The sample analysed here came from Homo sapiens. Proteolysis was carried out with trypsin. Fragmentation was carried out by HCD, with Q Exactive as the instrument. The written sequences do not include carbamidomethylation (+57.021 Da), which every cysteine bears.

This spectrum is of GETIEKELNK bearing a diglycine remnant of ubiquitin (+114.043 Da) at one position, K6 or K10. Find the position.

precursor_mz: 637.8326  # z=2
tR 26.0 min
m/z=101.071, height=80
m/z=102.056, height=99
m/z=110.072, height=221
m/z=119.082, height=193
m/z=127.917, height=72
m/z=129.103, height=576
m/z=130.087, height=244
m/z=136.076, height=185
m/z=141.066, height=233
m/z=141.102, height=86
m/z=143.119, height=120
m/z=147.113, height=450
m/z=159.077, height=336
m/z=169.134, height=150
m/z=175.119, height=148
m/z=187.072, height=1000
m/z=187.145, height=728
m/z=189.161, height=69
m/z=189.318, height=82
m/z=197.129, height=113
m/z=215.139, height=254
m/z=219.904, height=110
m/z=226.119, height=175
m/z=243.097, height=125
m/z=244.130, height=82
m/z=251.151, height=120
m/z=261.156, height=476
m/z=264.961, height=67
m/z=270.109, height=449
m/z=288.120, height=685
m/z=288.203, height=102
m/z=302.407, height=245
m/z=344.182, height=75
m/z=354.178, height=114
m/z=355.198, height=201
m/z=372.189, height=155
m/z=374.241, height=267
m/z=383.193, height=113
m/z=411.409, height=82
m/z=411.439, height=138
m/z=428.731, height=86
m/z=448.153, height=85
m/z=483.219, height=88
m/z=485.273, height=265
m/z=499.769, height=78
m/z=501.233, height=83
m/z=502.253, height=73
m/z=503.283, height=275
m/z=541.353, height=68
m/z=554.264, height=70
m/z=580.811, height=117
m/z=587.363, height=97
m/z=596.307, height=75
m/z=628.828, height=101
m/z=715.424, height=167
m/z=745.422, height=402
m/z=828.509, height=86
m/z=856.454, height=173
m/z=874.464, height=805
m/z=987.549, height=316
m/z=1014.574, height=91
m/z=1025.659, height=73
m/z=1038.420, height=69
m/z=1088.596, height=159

Site = K6; peptide = GETIEK(+114.04)ELNK. Compatible with y1 at 147.113, y3 at 374.241 and y4 at 503.283: K6. Not compatible: K10.

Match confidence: high
Fragment annotation:
| m/z | ion |
|---|---|
| 102.056 | immonium E |
| 129.103 | y1-H2O |
| 130.087 | y1-NH3 |
| 147.113 | y1 |
| 159.077 | a2 |
| 187.072 | b2 |
| 187.145 | int. TI-CO |
| 197.129 | int. TI-H2O |
| 215.139 | int. TI |
| 244.130 | y2-NH3 |
| 261.156 | y2 |
| 270.109 | b3-H2O |
| 288.120 | b3 |
| 344.182 | int. ETI |
| 354.178 | int. EK(+114.04)-H2O |
| 372.189 | int. EK(+114.04) |
| 374.241 | y3 |
| 383.193 | b4-H2O |
| 428.731 | y6-H2O++ |
| 483.219 | int. EK(+114.04)E-H2O |
| 485.273 | y4-H2O |
| 501.233 | int. EK(+114.04)E |
| 503.283 | y4 |
| 628.828 | precursor-H2O++ |
| 745.422 | y5 |
| 856.454 | y6-H2O |
| 874.464 | y6 |
| 987.549 | y7 |
| 1088.596 | y8 |